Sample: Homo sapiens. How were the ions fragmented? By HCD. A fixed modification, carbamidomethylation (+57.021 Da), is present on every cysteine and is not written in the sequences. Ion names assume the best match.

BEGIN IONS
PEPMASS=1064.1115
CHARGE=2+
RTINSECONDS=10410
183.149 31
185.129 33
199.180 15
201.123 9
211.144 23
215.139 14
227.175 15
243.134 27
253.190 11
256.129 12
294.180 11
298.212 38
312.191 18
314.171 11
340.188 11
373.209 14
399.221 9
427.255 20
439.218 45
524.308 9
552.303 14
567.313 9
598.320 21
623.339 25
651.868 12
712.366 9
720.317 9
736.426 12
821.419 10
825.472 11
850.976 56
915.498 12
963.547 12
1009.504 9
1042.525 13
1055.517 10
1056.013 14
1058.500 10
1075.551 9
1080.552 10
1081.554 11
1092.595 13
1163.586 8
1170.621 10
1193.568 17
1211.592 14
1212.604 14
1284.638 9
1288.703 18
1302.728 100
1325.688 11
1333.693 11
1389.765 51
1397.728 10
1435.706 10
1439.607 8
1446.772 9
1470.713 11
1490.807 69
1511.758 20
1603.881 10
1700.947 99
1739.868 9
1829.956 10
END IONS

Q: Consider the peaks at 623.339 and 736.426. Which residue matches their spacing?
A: The two peaks differ by 113.087; this matches leucine or isoleucine (L/I), residue mass 113.084.

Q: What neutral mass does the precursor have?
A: Multiplying (m/z − 1.00728) by 2 gives a neutral mass of 2126.208 Da.

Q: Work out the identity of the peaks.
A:
439.218 → y3+ +YEK
552.303 → y4+ +I
623.339 → y5+ +A
736.426 → y6+ +I
963.547 → y8+ +NI
1092.595 → y9+ +E
1302.728 → y11+ +PI
651.868 → y11++
1389.765 → y12+ +S
1490.807 → y13+ +T
1603.881 → y14+ +I
1700.947 → y15+ +P
850.976 → y15++
915.498 → y16++ +E
185.129 → b2+ +AL
298.212 → b3+ +I
427.255 → b4+ +E
524.308 → b5+ +P
825.472 → b8+ +ITS
183.149 → int(PI-CO)
199.180 → int(LI-CO)
211.144 → int(PI)
215.139 → int(IT)
227.175 → int(LI)
243.134 → int(IE)
294.180 → int(PIT-H2O)
312.191 → int(PIT)
340.188 → int(IEP)
399.221 → int(PITS)
567.313 → int(PIENI)

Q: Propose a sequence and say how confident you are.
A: {"ALIEPITSPIENIIAIYEK": "very strong, 99%"}

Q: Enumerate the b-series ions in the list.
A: b2, b3, b4, b5 and b8.

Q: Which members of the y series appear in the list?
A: y3, y4, y5, y6, y8, y9, y11, y12, y13, y14, y15 and y16.

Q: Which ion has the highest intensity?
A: The ion y11+ accounts for m/z 1302.728: the last 11 residues (PIENIIAIYEK), charge 1+.

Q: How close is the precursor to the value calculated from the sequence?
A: Error in ppm: +9.9 (calculated m/z 1064.1010).